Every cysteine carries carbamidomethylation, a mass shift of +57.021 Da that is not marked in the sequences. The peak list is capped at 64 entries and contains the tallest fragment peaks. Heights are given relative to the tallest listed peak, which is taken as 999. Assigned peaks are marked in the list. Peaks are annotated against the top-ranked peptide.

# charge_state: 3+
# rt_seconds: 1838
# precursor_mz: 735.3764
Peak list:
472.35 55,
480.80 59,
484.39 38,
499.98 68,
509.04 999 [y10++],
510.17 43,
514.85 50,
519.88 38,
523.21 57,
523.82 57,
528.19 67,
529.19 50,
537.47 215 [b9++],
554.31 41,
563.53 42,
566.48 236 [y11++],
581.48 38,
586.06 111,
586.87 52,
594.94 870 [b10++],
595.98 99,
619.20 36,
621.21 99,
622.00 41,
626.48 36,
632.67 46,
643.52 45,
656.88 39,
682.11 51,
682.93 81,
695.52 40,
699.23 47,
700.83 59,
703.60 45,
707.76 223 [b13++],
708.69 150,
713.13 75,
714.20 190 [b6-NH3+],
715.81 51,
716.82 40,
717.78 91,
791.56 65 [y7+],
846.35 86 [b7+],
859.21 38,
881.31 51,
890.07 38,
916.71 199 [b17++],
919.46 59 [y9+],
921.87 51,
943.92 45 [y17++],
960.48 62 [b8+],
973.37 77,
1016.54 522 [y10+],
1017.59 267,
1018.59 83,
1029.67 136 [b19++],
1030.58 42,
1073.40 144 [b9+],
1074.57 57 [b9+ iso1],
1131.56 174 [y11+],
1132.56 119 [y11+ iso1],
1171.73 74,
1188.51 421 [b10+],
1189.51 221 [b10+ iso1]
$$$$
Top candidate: LGM[+15.9949]REQDNIDPGASM[+15.9949]LALIK
Confidence: 99%
Molecular formula: C92H158N26O32S2; Monoisotopic mass: 2203.0977 Da; Precursor mass error: +4.4 ppm; Explained intensity: 65%; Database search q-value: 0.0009; Taxon: Trypanosoma brucei; Precursor neutral mass: 2203.107 Da; Order taken from the database: L1-M3, R4-D7, G12-A13, S14-A17

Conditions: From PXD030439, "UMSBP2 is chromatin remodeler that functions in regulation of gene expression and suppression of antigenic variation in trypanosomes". The sample is from Trypanosoma brucei. Cell lysate passed over TbUMSBP2 affinity column; high-salt eluates separated by SDS-PAGE, bands excised and trypsin-digested; peptides analysed by LC-MS/MS on LTQ Orbitrap. Sample details: material: cell lysate; treatment: affinity pull-down with TbUMSBP2 bait; extract: high-salt eluate, SDS-PAGE gel band, tryptic digest. The protease here was trypsin. Acquired on LTQ Orbitrap with CID. Fragments were measured at unit resolution, so match them within 0.5 m/z.